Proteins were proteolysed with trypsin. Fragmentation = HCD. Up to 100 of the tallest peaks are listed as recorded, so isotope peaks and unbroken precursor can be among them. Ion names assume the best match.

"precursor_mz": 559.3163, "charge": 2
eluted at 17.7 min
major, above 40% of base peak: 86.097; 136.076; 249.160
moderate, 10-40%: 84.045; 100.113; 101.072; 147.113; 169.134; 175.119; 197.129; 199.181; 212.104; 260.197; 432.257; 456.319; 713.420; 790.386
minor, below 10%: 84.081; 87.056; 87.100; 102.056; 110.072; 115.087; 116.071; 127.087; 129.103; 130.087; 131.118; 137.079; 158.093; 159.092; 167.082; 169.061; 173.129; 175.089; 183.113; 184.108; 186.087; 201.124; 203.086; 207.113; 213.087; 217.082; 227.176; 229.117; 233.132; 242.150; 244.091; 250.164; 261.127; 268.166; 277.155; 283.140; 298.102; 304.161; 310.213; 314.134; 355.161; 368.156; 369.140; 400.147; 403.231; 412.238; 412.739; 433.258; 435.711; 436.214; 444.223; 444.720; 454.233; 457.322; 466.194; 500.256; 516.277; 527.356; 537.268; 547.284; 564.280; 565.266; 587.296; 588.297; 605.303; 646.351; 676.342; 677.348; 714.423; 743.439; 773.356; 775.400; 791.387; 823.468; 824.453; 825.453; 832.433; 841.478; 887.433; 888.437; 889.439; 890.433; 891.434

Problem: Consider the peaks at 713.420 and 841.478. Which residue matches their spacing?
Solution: The gap comes to 128.058. The residue that fits is glutamine (Q), residue mass 128.059.

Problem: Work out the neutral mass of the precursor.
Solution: The calculation (m/z − 1.00728) × 2 returns 1116.618 Da.

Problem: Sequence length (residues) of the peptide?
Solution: It has 10 residues.

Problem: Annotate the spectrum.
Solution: 147.113 y1 +K; 260.197 y2 +I; 456.319 y4 +PV; 527.356 y5 +A; 713.420 y7 +GE; 841.478 y8 +Q; 277.155 b2 +YL; 129.103 y1-H2O; 130.087 y1-NH3; 823.468 y8-H2O; 824.453 y8-NH3; 412.238 y8-H2O^2+; 444.223 b4-H2O; 249.160 a2; 158.093 internal QG-CO; 169.134 internal PV-CO; 186.087 internal QG; 197.129 internal PV; 242.150 internal LQ; 268.166 internal APV; 310.213 internal PVI; 355.161 internal GEAP; 84.045 immonium E-H2O; 84.081 immonium K-NH3; 86.097 immonium L/I; 101.072 immonium Q; 102.056 immonium E; 136.076 immonium Y; 87.100 immonium L/I isotope; 137.079 immonium Y isotope; 250.164 a2 isotope; 412.739 y8-H2O^2+ isotope; 457.322 y4 isotope; 714.423 y7 isotope; 825.453 y8-NH3 isotope

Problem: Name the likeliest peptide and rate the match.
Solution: YLQGEAPVIK (confidence 99%)

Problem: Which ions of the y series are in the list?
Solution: y1, y2, y4, y5, y7 and y8.

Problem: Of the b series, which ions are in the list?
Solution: b2.